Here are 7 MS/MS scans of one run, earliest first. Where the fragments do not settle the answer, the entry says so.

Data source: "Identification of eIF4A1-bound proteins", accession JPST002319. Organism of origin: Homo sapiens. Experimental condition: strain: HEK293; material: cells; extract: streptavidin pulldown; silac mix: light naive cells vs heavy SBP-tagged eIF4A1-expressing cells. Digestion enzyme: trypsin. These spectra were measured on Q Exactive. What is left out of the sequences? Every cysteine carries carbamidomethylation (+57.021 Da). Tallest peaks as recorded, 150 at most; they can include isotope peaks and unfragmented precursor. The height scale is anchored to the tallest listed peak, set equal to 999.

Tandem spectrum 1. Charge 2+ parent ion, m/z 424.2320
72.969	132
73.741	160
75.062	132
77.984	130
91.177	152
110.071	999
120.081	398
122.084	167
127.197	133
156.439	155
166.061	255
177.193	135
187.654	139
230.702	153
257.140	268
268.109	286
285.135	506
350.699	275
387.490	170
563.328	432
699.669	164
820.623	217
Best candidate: HFGFALR
Probability: 55%
Not ruled out: FHGFALR (prob. 5%)
These differ by one swap of neighbours.
Ion assignments, taking the likeliest candidate:
563.328	y5
285.135	b2
257.140	a2
110.071	imm(H)
120.081	imm(F)

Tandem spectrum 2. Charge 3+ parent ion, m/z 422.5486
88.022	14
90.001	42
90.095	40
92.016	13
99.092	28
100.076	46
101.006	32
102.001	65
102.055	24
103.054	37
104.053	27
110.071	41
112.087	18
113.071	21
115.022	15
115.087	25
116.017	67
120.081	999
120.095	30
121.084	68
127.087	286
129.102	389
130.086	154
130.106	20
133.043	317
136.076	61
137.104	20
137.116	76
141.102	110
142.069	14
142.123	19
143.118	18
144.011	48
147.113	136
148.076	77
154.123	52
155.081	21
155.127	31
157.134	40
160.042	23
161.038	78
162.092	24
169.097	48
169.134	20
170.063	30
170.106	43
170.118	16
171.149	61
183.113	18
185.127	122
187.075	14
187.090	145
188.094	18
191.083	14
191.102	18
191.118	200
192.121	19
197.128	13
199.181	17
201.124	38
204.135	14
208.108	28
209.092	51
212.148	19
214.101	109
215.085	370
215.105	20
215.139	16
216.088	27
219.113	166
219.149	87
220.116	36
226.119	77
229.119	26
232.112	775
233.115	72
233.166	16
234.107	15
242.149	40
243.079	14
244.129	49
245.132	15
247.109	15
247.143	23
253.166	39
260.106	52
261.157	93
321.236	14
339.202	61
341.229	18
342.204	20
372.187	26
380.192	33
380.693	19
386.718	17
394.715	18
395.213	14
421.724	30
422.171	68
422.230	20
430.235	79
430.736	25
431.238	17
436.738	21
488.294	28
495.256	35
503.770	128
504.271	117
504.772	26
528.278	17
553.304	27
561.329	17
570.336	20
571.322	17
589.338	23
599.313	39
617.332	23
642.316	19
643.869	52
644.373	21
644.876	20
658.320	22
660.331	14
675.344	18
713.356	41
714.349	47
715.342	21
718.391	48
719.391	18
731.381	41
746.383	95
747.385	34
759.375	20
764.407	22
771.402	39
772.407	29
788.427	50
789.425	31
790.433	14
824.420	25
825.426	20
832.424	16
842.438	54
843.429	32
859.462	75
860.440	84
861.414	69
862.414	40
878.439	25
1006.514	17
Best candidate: CVFALREENK
Probability: 99%
Chemical formula: C54H88N16O17S
Share of listed intensity explained: 55%
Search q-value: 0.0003
From protein: Acetyl-CoA carboxylase 1 (ACACA, Q13085)
Taxon: Homo sapiens
Ion assignments:
147.113	y1
261.157	y2
675.344	y5
788.427	y6
394.715	y6++
859.462	y7
430.235	y7++
503.770	y8++
553.304	y9++
260.106	b2
129.102	y1-H2O
130.086	y1-NH3
244.129	y2-NH3
372.187	y3-H2O
187.090	y3-NH3++
658.320	y5-NH3
771.402	y6-NH3
842.438	y7-NH3
495.256	y8-NH3++
133.043	a1
232.112	a2
157.134	AL-CO internal
185.127	AL internal
191.118	FA-CO internal
219.113	FA internal
219.149	VF-CO internal
247.143	VF internal
341.229	ALR internal
528.278	LREE internal
102.055	imm(E)
112.087	imm(R-NH3)
120.081	imm(F)
121.084	imm(F) 13C
130.106	y1-H2O 13C
192.121	FA-CO internal 13C
220.116	FA internal 13C
233.115	a2 13C
245.132	y2-NH3 13C
395.213	y6++ 13C
430.736	y7++ 13C
431.238	y7++ 13C2
504.271	y8++ 13C
504.772	y8++ 13C2
772.407	y6-NH3 13C
789.425	y6 13C
790.433	y6 13C2

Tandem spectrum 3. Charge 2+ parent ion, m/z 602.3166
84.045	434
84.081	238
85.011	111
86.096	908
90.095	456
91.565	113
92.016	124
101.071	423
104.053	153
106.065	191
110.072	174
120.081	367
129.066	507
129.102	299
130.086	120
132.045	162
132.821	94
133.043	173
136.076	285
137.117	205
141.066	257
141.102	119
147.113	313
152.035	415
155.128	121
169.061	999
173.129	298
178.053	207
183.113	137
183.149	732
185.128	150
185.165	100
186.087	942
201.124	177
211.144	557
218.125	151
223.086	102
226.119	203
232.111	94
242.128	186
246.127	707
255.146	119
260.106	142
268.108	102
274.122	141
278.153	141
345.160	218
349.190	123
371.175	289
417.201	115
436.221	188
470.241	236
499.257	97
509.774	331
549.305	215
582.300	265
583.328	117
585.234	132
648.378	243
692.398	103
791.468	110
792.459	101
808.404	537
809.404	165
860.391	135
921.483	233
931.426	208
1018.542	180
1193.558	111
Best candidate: GQPLCVLSAMK
Probability: 99%
Chemical formula: C51H90N14O15S2
Share of listed intensity explained: 46%
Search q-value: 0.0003
From protein: Pyruvate carboxylase, mitochondrial (PC, P11498)
Taxon: Homo sapiens
Ion assignments:
147.113	y1
278.153	y2
349.190	y3
436.221	y4
549.305	y5
648.378	y6
808.404	y7
921.483	y8
1018.542	y9
509.774	y9++
186.087	b2
129.102	y1-H2O
130.086	y1-NH3
169.061	b2-NH3
255.146	a3
371.175	PLC internal
470.241	PLCV internal
583.328	PLCVL internal
84.045	imm(Q-NH3)
84.081	imm(K-NH3)
86.096	imm(L/I)
101.071	imm(Q)
104.053	imm(M)
133.043	imm(C(cam))
809.404	y7 13C

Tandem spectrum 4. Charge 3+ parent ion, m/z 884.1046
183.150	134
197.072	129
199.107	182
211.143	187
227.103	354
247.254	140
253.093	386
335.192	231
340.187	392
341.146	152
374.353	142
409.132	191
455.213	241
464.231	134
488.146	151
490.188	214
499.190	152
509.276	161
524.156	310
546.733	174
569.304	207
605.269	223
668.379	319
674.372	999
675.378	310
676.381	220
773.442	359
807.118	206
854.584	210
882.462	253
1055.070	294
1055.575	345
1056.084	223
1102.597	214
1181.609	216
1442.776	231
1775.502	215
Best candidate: ECHDPSDRLVPELDTIVPLESTK
Probability: 90%
Chemical formula: C113H184N30O41S
Share of listed intensity explained: 73%
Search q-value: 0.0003
From protein: Propionyl-CoA carboxylase beta chain, mitochondrial (PCCB, P05166)
Taxon: Homo sapiens
Ion assignments:
335.192	y3
464.231	y4
674.372	y6
773.442	y7
1102.597	y10
1055.070	y19++
499.190	b8++
605.269	b10++
409.132	b3-H2O
524.156	b4-H2O
490.188	b8-H2O++
546.733	b9-H2O++
183.150	PL-CO internal
199.107	PE-CO internal
211.143	PL internal
227.103	PE internal
253.093	HD internal
340.187	PEL internal
455.213	PELD internal
569.304	PSDRL internal
675.378	y6 13C
676.381	y6 13C2
1055.575	y19++ 13C
1056.084	y19++ 13C2

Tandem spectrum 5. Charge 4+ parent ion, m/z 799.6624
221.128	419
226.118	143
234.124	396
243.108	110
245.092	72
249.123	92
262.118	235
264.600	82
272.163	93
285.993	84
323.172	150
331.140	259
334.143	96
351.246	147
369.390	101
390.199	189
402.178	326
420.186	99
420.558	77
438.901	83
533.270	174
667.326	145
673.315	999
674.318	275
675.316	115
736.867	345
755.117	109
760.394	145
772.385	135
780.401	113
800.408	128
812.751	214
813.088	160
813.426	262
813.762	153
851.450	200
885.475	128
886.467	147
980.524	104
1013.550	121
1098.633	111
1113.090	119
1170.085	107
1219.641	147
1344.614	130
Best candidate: NFSAIINPPQACILAIGASEDKLVPADNEK
Probability: 90%
Chemical formula: C140H227N37O46S
Share of listed intensity explained: 69%
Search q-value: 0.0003
From protein: Dihydrolipoyllysine-residue acetyltransferase component of pyruvate dehydrogenase complex, mitochondrial (DLAT, P10515)
Taxon: Homo sapiens
Ion assignments:
390.199	y3
673.315	y6
772.385	y7
885.475	y8
1013.550	y9
736.867	y14++
1170.085	y22++
780.401	y22+++
812.751	y23+++
262.118	b2
420.186	b4
533.270	b5
760.394	b7
245.092	b2-NH3
331.140	b3-H2O
402.178	b4-H2O
234.124	a2
226.118	PQ internal
272.163	SAI internal
323.172	PPQ internal
667.326	PPQACI internal
674.318	y6 13C
675.316	y6 13C2
813.088	y23+++ 13C
813.426	y23+++ 13C2
813.762	y23+++ 13C3

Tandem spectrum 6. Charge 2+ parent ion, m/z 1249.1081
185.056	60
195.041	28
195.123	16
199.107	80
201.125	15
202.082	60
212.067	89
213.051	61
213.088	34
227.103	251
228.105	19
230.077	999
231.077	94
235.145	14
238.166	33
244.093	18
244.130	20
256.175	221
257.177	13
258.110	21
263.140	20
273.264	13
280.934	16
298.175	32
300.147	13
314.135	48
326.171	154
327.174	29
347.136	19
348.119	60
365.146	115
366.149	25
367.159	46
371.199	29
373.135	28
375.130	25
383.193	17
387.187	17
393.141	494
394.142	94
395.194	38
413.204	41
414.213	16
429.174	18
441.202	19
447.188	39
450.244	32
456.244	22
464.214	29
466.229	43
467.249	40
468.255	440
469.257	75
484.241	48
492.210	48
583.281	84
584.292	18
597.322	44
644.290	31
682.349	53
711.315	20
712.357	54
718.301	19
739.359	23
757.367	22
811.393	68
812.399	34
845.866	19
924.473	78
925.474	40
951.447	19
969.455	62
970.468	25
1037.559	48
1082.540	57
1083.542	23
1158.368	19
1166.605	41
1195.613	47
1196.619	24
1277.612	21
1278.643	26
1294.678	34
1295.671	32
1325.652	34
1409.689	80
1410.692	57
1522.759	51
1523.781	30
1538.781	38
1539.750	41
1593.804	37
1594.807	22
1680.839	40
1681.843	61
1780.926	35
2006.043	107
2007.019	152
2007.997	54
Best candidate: NDYVHALVAYFNIEFTRCHK
Probability: 60%
Ion assignments:
2006.043	y16
230.077	b2
393.141	b3
492.210	b4
583.281	y4-NH3
212.067	b2-H2O
213.051	b2-NH3
375.130	b3-H2O
202.082	a2
365.146	a3
464.214	a4
366.149	a3 13C
394.142	b3 13C

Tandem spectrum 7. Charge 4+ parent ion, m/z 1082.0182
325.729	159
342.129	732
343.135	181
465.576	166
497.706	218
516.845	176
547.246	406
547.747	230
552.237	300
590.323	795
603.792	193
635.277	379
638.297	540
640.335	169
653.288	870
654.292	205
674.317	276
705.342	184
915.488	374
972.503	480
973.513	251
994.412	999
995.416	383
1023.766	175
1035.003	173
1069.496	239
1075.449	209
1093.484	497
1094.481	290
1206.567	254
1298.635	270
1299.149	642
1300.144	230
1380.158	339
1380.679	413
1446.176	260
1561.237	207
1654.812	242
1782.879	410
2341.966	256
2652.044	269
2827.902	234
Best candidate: HGEEVTPEDVLSAAMYPDVFAHFKDFTATFGPLDSLNTR
Probability: 90%
Chemical formula: C195H286N48O62S
Share of listed intensity explained: 73%
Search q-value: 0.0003
From protein: Pyruvate carboxylase, mitochondrial (PC, P11498)
Taxon: Homo sapiens
Ion assignments:
590.323	y5
705.342	y6
915.488	y8
972.503	y9
1654.812	y15
1782.879	y16
1298.635	y23++
1380.158	y24++
552.237	b5
653.288	b6
994.412	b9
497.706	b9++
1093.484	b10
547.246	b10++
1206.567	b11
603.792	b11++
1069.496	b29+++
635.277	b6-H2O
1075.449	b10-H2O
638.297	b12-H2O++
342.129	PED internal
343.135	PED internal 13C
547.747	b10++ 13C
654.292	b6 13C
973.513	y9 13C
995.416	b9 13C
1094.481	b10 13C